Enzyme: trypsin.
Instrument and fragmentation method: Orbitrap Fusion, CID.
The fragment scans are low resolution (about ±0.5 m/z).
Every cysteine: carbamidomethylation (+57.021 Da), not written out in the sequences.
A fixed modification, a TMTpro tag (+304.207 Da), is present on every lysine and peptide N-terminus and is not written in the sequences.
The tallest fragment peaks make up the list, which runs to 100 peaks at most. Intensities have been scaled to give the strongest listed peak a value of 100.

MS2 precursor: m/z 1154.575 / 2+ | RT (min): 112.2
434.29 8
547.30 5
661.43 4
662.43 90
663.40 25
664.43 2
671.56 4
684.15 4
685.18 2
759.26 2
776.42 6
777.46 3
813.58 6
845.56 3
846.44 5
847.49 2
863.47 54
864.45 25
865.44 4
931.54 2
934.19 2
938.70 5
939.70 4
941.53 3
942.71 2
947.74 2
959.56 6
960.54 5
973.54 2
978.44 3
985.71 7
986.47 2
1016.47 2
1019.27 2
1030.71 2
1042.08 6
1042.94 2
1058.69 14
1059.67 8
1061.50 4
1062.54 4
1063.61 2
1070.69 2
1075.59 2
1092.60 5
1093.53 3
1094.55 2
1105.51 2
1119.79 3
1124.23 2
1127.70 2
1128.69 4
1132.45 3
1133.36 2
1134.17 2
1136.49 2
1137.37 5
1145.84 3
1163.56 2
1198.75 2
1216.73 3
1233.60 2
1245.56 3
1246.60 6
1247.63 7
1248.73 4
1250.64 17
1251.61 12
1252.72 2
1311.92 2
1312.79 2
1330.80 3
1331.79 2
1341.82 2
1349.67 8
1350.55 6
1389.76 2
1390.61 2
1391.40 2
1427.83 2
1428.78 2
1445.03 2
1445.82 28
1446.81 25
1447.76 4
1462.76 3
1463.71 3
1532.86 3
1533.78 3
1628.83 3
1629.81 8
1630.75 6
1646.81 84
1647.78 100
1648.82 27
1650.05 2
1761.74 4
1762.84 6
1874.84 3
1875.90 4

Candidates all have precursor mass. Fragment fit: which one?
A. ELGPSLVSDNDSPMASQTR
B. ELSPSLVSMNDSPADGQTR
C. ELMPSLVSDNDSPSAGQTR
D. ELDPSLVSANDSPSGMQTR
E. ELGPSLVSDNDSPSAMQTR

(D)
Counting the matched b and y ions gives 4 for A, 7 for B, 8 for C, 24 for D and 4 for E.

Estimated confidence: secure, 99%
Explained peaks: 1647.78 y16 iso1 | 662.43 b3 | 1646.81 y16 | 863.47 y8 | 1445.82 b11 | 663.40 b3 iso1 | 864.45 y8 iso1 | 1446.81 b11 iso1 | 1250.64 y12 | 1058.69 b7 | 1251.61 y12 iso1 | 1059.67 b7 iso1 | 1349.67 y13 | 434.29 b1 | 1350.55 y13 iso1 | 776.42 y7 | 959.56 b6 | 547.30 b2 | 1092.60 y10 | 661.43 y6-18 | 1628.83 y16-18 | 978.44 y9 | 1330.80 b10 | 1093.53 y10 iso1 | 941.53 b6-18 | 1463.71 y14 iso1 | 1533.78 b12 iso1 | 1532.86 b12 | 1462.76 y14 | 777.46 y7 iso1 | 1216.73 b9 | 1198.75 b9-18 | 1030.71 a7 | 1127.70 b8-18 | 931.54 a6 | 942.71 b6-18 iso1 | 1233.60 y12-17 | 1163.56 y11 | 1428.78 b11-17 | 1427.83 b11-18